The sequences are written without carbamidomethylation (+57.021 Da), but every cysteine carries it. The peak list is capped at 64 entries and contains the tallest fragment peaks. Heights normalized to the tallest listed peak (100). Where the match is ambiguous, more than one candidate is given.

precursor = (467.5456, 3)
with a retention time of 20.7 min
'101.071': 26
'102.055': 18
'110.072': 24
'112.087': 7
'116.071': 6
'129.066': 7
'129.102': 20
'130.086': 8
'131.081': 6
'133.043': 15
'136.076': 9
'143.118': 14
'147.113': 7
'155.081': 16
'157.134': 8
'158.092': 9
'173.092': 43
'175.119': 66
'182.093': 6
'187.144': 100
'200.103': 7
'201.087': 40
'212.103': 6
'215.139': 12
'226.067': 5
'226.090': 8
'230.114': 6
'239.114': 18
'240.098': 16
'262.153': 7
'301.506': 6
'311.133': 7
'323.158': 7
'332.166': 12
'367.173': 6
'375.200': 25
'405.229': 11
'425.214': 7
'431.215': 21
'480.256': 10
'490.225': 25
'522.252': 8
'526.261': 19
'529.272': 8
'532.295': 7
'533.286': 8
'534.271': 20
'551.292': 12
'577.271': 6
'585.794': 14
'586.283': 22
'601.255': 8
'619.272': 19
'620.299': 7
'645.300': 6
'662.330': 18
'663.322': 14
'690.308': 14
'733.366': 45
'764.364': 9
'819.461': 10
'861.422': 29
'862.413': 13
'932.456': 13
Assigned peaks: [(175.12, "y1"), (375.20, "y3"), (490.23, "y4"), (619.27, "y5"), (690.31, "y6"), (129.07, "b2"), (367.17, "b4"), (480.26, "b5"), (551.29, "b6"), (158.09, "y1-NH3"), (601.26, "y5-H2O"), (533.29, "b6-H2O"), (764.36, "b8-H2O"), (101.07, "a2"), (102.06, "E immonium"), (110.07, "H immonium"), (112.09, "R-NH3 immonium"), (133.04, "C(cam) immonium")]
Match: AGHTLACAEDAER, 0.99
Molecular formula: C55H89N19O22S; Bonds covered: 9 of 12; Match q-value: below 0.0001; Precursor neutral mass: 1399.615 Da
Apparently also in the isolation window: TLQQAPTHTSYR [z=3] - b2 215.14, y3 425.21, y4 526.26, y5 663.32, y7 861.42, y8 932.46

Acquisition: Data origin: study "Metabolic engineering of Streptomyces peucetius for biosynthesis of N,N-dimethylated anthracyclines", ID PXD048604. Taxonomy: Streptomyces peucetius subsp. caesius. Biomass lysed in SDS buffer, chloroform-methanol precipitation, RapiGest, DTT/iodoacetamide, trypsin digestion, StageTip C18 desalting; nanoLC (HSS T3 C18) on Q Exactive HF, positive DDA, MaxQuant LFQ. Enzyme: trypsin. Mass spectrometer Q Exactive HF, fragmentation HCD.